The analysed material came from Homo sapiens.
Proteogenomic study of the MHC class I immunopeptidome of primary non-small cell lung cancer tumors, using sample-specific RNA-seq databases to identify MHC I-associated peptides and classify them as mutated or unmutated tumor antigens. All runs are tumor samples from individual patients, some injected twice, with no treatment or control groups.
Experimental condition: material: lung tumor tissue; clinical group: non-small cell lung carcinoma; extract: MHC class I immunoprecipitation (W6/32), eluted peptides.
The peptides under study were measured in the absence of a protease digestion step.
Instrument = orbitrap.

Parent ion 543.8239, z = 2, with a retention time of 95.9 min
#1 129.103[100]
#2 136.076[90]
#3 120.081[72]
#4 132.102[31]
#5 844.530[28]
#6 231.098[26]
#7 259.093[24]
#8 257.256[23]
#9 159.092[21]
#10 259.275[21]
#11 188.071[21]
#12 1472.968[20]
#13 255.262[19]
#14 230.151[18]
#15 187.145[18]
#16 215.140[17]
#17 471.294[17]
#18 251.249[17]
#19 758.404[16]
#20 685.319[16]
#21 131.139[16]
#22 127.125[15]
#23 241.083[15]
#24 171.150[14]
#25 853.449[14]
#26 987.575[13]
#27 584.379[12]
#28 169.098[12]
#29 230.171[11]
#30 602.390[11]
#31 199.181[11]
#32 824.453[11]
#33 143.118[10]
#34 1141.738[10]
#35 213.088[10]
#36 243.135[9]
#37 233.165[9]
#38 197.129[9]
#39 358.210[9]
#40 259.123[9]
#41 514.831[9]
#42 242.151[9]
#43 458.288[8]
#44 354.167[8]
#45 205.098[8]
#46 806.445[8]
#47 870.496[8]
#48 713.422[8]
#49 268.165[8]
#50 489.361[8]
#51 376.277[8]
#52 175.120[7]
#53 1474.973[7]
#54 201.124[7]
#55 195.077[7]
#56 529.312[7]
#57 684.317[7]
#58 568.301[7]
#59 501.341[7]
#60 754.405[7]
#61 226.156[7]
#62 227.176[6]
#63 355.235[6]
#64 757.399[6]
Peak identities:
132.102	y1 +L
501.341	y4 +KQL
602.390	y5 +T
259.093	b2 +EE
227.176	y2-H2O
355.235	y3-H2O
584.379	y5-H2O
241.083	b2-H2O
354.167	b3-H2O
568.301	b5-H2O
824.453	b7-H2O
231.098	a2
Sequence: EELLTKQLL - probable, 90%
Modifications: none
Intensity explained: 16%
Cleavages seen: 4 of 8
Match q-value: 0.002
From protein: BAG family molecular chaperone regulator 5 (BAG5, Q9UL15)
Residues: 399-407
Order not shown by the fragments: K6-L8